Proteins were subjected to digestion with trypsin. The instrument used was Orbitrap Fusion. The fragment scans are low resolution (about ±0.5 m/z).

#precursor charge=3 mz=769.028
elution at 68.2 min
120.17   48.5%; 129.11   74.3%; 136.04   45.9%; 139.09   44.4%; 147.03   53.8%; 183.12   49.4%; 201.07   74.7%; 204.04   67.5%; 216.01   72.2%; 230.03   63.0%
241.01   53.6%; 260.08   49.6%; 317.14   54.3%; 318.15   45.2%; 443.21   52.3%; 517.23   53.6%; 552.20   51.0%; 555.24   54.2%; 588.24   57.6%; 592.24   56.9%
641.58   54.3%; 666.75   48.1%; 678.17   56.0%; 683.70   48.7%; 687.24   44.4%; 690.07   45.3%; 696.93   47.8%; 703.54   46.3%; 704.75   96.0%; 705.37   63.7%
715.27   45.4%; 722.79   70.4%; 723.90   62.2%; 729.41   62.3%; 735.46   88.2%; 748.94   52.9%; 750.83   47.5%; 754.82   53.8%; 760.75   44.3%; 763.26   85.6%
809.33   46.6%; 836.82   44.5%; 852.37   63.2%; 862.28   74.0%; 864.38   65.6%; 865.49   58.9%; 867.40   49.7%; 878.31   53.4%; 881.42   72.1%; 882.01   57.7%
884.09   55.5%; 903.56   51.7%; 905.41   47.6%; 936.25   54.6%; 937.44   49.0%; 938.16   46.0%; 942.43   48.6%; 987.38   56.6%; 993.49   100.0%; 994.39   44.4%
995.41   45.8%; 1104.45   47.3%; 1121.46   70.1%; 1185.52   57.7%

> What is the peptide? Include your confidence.
  TNTDFDNAGFTQEEFASLLGK: secure, 99%

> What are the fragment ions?
147.03: y1, 204.04: y2, 216.01: b2, 317.14: y3, 517.23: y5, 588.24: y6, 735.46: y7, 763.26: precursor-H2O+++, 864.38: y8, 936.25: b9, 993.49: y9, 994.39: y9 13C, 995.41: y18++ or b18++, 1121.46: y10

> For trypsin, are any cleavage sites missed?
No site was missed.

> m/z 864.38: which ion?
That's y8 at m/z 864.38, in other words the last 8 residues (EFASLLGK), charge 1+.

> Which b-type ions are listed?
b2 and b9.